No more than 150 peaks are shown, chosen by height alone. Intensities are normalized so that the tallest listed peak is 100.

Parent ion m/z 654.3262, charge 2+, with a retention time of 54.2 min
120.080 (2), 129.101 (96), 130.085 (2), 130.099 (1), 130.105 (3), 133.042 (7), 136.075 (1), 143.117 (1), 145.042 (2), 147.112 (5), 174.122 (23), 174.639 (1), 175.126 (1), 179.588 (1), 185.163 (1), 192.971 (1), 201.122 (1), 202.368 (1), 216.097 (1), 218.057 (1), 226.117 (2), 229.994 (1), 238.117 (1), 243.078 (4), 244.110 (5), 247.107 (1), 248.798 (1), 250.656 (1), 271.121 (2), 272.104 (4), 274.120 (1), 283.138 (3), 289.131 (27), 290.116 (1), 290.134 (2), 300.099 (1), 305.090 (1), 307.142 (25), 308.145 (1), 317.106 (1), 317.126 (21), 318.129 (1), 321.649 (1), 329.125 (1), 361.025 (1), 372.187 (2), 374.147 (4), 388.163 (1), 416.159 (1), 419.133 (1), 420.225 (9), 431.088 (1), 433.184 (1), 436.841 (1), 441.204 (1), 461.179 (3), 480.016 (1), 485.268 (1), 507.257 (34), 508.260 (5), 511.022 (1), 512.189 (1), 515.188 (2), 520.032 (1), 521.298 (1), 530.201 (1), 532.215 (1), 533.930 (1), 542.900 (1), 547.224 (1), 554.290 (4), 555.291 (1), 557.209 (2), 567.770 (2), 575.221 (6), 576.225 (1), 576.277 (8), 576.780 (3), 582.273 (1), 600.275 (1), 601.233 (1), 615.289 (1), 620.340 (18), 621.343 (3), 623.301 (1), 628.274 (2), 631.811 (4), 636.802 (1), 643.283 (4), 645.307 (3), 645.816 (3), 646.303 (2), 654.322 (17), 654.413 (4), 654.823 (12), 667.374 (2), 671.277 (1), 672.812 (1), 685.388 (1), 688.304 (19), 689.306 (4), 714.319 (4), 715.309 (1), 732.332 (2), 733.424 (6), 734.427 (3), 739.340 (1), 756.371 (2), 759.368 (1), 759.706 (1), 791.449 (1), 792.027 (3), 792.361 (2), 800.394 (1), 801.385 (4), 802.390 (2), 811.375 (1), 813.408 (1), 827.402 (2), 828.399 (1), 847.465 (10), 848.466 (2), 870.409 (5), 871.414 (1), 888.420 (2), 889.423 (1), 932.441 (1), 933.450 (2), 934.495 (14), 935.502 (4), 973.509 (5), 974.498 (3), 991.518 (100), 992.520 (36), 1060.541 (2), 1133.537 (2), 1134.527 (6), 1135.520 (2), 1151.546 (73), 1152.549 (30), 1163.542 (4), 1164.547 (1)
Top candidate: [Carbamidomethyl]-VC[Carbamidomethyl]GSNLLSIC[Carbamidomethyl]K
ID confidence: toss-up
Alternatives: none found
Neutral mass: 1306.638 Da
Peak annotations:
y_9: 991.518
a_1: 129.101
y_10: 1151.546
y_9 M+1: 992.520
y_4: 507.257
y_10 M+1: 1152.549
a_2: 289.131
y_2: 307.142
b_2: 317.126
b_6: 688.304
y_5: 620.340
precursor++: 654.322
y_8: 934.495
precursor++ M+1: 654.823
y_7: 847.465
y_3: 420.225
y_10++: 576.277
Imm-C(cam): 133.042
y_6: 733.424
b_5: 575.221
y_10-NH3: 1134.527
y_4 M+1: 508.260
b_8-H2O: 870.409
y_9-H2O: 973.509
y_1: 147.112
y_8 M+1: 935.502
b_3: 374.147
b_7: 801.385
b_6 M+1: 689.306
y_10++ M+1: 576.780
y_5 M+1: 621.343
y_9-NH3: 974.498
b_4: 461.179
a_1 M+1: 130.105
y_6 M+1: 734.427
a_2 M+1: 290.134
y_7 M+1: 848.466
y_10-NH3++: 567.770
b_5-H2O: 557.209
internal GSNL: 372.187
b_8: 888.420
y_1-NH3: 130.085
y_10-H2O: 1133.537
b_7 M+1: 802.390
b_5 M+1: 576.225
b_6-NH3: 671.277
y_2 M+1: 308.145
internal C[Carbamidomethyl]GSN: 419.133
b_2 M+1: 318.129
b_8 M+1: 889.423
y_2-NH3: 290.116
a_5: 547.224
internal LS: 201.122
b_8-H2O M+1: 871.414
a_4: 433.184
internal C[Carbamidomethyl]GS: 305.090
internal IC[Carbamidomethyl]: 274.120
internal C[Carbamidomethyl]G: 218.057

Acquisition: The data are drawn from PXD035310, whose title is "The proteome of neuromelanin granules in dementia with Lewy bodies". The biological material was derived from Homo sapiens. Protease used: trypsin. Note that the data were acquired on Orbitrap Fusion Lumos with HCD fragmentation.